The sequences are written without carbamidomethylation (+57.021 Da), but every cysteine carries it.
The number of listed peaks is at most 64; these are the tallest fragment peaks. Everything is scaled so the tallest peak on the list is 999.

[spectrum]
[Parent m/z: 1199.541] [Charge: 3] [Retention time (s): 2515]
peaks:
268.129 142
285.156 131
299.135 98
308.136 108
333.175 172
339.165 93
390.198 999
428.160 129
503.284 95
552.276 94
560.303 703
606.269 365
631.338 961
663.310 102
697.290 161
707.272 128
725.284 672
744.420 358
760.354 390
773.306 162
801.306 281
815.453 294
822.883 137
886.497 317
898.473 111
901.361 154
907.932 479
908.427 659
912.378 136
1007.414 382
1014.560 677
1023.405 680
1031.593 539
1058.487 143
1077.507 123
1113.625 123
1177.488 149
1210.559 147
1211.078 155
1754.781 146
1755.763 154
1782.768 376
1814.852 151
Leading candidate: GSEGSP[+15.9949]GHP[+15.9949]GQPGPP[+15.9949]GPP[+15.9949]GAP[+15.9949]GPCCGGVGAAAIAGIGGEK
Probability correct: 30%
Also possible: something unlisted, 70%
Neutral mass: 3595.601 Da
Interpreted peaks:
ion	m/z
y4	390.20
y7	631.34
y6	560.30
b11	1023.41
y12	1014.56
b8	725.28
y20^2+ isotope	908.43
y20^2+	907.93
b20	1782.77
y8	744.42
y10	886.50
y9	815.45
y3	333.18
a8	697.29
y20	1814.85
b13	1177.49
y27^2+	1210.56
a20	1754.78
int(GPP[+15.9949])	268.13
y18^2+	822.88
int(GVGA)	285.16
int(P[+15.9949]GPC)	428.16
b8-H2O	707.27
y13	1113.63
int(P[+15.9949]GH)	308.14
int(P[+15.9949]GQ)	299.14
y5	503.28
int(PP[+15.9949]GA)	339.17

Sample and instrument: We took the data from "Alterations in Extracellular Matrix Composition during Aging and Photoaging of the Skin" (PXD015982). The sample was obtained from Homo sapiens. Sample conditions: material: skin, hip. Protease used: trypsin. What were the spectra measured on? LTQ Orbitrap Velos.